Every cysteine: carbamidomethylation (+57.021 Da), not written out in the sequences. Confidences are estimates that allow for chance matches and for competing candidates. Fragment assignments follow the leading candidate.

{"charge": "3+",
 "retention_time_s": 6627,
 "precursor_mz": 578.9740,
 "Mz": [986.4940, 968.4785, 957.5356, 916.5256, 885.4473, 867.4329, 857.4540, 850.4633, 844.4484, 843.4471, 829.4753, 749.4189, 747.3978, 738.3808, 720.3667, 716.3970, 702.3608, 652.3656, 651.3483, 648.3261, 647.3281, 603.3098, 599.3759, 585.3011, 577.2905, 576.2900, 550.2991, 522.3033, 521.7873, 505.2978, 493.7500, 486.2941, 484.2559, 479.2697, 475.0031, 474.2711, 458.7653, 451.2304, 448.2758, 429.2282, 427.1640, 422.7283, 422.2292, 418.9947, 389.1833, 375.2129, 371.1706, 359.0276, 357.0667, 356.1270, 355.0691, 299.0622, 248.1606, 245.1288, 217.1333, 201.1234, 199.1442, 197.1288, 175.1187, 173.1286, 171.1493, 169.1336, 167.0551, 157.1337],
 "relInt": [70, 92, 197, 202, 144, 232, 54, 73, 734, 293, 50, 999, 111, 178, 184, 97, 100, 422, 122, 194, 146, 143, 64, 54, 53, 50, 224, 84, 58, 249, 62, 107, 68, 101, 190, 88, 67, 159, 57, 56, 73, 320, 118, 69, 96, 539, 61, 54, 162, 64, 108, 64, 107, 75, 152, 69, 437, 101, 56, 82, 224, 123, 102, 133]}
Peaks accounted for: 157.1337 -> a2, 173.1286 -> int. VT-28, 201.1234 -> int. VT, 217.1333 -> int. PF-28, 245.1288 -> int. PF, 248.1606 -> y2, 375.2129 -> y7(2+), 389.1833 -> int. PFGS, 448.2758 -> y4, 451.2304 -> b4, 493.7500 -> b9(2+), 505.2978 -> y5, 522.3033 -> a5, 550.2991 -> b5, 603.3098 -> int. PFGSIT, 651.3483 -> b6, 652.3656 -> y6, 720.3667 -> b7-18, 738.3808 -> b7, 749.4189 -> y7, 850.4633 -> y8, 857.4540 -> a8, 867.4329 -> b8-18, 885.4473 -> b8, 968.4785 -> b9-18, 986.4940 -> b9
Peptide: AIEHVTSFTPFGSITK
How sure: 99%
Molecular formula: C80H123N19O24
Theoretical neutral mass: 1733.8988 Da
Error: +0.8 ppm
Bonds covered: 10 of 15
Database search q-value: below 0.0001
From protein: mannose-1-phosphate guanylyltransferase (xanB, O66852)
Species: Aquifex aeolicus
Observed mass: 1733.900 Da

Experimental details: Organism(s): Aquifex aeolicus. Experimental condition: strain: VF5; material: cells; medium: SME mineral medium with thiosulfate under H2/CO2; time: late exponential phase; extract: total protein extract (5% SDS), S-Trap digestion. Proteolytic enzyme: trypsin. Which instrument and fragmentation? Q Exactive and HCD.